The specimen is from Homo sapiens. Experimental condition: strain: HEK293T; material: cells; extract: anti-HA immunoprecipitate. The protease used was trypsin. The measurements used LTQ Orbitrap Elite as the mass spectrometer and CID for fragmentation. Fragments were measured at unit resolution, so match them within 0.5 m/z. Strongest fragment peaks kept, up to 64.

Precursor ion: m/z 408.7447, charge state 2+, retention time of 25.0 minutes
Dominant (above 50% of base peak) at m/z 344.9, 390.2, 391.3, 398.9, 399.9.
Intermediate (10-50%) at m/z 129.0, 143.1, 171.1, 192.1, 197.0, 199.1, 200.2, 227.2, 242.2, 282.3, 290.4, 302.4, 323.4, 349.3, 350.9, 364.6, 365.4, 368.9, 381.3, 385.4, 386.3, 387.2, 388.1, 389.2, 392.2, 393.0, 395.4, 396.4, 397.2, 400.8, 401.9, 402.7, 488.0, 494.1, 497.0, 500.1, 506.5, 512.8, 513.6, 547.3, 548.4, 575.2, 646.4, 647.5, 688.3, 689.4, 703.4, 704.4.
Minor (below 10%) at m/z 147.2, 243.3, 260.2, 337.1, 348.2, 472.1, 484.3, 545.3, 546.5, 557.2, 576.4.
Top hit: LQVESLK
Certainty: 50%
Competing matches: QSIVELK (confidence 10%)
Different peptides fit this precursor.
Neutral mass: 815.475 Da
Fragment matches (first sequence):
129.0: y1-H2O
147.2: y1
242.2: b2
260.2: y2
575.2: y5
576.4: y5 13C
703.4: y6
704.4: y6 13C